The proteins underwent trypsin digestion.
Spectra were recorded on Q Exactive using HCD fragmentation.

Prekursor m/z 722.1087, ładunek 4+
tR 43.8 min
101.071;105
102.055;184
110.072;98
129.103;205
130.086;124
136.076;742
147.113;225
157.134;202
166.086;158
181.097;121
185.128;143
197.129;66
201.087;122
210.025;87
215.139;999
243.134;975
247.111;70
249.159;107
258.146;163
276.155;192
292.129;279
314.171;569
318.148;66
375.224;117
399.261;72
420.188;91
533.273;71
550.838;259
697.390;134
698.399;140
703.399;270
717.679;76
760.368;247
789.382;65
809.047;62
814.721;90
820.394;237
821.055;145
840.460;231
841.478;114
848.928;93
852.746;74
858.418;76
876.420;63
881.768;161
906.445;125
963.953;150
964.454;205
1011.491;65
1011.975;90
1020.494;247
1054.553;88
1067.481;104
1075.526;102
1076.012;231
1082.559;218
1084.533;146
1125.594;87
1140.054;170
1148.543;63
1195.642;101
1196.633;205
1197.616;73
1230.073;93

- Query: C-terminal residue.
  Residue: lysine (K).

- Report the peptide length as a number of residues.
  Residue count: 24.

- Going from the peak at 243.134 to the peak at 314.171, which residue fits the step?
  Spacing 71.037 -> alanine (A), residue mass 71.037.

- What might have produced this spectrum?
  LEALYQQLDDKDEEINQHSQLVEK
Probability: 0.99

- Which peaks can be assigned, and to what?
  imm(Q) 101.07; imm(E) 102.06; imm(H) 110.07; y1-H2O 129.10; y1-NH3 130.09; imm(Y) 136.08; y1 147.11; internal AL-CO 157.13; internal AL 185.13; internal EA 201.09; a2 215.14; b2 243.13; y2-H2O 258.15; y2 276.16; internal YQ 292.13; b3 314.17; y3 375.22; internal YQQ 420.19; y9-NH3^2+ 533.27; y6 703.40; y20^3+ 820.39; y7 840.46; y14^2+ 848.93; y22^3+ 881.77; y15^2+ 906.45; y16^2+ 963.95; y16^2+ iso1 964.45; y17-H2O^2+ 1011.49; y17-NH3^2+ 1011.98; y17^2+ 1020.49; y18-H2O^2+ 1075.53; y18-NH3^2+ 1076.01; y9 1082.56; y18^2+ 1084.53; y10 1195.64

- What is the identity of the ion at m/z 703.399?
  The signal at m/z 703.399 corresponds to y6, namely the last 6 residues (SQLVEK), charge 1+.

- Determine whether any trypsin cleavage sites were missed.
  Yes: after K11 (1 in all).

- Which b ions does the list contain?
  b2 and b3.